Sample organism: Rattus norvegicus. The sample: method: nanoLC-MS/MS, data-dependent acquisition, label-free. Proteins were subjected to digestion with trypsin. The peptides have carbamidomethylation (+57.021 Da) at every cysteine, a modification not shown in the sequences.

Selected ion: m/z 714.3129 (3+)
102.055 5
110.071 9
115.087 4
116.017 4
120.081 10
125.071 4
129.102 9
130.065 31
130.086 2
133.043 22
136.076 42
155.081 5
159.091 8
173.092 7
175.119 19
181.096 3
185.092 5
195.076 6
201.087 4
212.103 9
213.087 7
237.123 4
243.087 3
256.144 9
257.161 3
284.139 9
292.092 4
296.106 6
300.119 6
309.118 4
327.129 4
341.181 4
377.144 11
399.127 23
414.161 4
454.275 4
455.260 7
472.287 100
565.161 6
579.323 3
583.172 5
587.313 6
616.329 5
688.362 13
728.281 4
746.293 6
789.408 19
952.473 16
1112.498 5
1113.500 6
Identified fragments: 175.119 y1, 472.287 y4, 587.313 y5, 688.362 y6, 789.408 y7, 952.473 y8, 1112.498 y9, 212.103 b2, 327.129 b3, 414.161 b4, 746.293 b8, 257.161 y2-17, 454.275 y4-18, 455.260 y4-17, 195.076 b2-17, 309.118 b3-18, 728.281 b8-18, 155.081 int. GP, 185.092 int. PD-28, 213.087 int. PD, 256.144 int. PW-28, 284.139 int. PW, 300.119 int. PDS, 133.043 imm. C(cam), 136.076 imm. Y, 159.091 imm. W, 1113.500 y9+i
Rank 1: NPDSSTSGPWCYTTDPTVR
How sure: 0.99
Precursor error: +0.1 ppm | Share of listed intensity explained: 67% | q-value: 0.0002 | Protein's organism: Rattus norvegicus | Order not fixed by the main ion series: N1-P2, S5-G8, P9-W10, P16-V18